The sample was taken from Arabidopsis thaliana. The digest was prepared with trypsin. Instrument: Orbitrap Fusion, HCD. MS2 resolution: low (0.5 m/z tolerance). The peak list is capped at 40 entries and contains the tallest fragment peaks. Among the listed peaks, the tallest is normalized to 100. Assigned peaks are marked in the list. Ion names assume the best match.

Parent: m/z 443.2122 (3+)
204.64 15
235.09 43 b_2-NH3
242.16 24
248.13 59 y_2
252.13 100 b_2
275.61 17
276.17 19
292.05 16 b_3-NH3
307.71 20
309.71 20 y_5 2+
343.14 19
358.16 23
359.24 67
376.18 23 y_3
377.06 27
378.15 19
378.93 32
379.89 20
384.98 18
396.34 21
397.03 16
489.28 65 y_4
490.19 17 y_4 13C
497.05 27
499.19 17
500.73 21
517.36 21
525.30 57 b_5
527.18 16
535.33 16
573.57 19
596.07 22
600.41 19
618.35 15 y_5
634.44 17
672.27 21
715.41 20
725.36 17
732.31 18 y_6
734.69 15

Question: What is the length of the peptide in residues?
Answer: Residue count: 12.

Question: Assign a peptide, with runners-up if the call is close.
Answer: NHGSEANELQTK (99%)